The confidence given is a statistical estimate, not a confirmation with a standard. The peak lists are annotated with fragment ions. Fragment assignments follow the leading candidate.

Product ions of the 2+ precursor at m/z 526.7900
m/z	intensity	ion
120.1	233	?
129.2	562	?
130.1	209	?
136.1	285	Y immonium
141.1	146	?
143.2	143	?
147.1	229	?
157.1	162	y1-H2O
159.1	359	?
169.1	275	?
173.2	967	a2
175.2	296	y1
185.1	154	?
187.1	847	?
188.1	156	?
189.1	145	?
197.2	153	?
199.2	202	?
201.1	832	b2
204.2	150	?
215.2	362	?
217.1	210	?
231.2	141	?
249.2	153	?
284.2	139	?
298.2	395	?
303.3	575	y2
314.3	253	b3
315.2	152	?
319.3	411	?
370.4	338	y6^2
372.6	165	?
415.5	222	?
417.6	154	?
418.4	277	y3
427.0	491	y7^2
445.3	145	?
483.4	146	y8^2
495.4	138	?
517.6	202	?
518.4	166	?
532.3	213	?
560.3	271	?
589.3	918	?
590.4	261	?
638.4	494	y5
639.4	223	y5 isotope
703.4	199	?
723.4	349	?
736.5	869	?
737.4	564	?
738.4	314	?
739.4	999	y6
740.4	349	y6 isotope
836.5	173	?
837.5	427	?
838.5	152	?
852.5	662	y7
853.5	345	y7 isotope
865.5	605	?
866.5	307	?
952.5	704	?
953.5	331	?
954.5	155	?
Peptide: SLLTGYDKR
Probability: 99%
Mods: none; Chemical formula: C46H77N13O15; Calculated monoisotopic mass: 1051.5662 Da; Share of listed intensity explained: 36%; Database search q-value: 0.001; Order not fixed by the main ion series: G5-Y6

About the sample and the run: Species of origin: Exaiptasia diaphana. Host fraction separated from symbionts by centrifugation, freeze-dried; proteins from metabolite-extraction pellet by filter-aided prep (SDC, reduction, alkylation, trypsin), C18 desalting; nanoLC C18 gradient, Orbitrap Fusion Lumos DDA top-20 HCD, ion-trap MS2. Sample details: material: host tissue fraction (symbionts removed). The protease used was trypsin. Note that the data were acquired on Orbitrap Fusion Lumos with HCD fragmentation. Fragment m/z values are accurate only to about 0.5.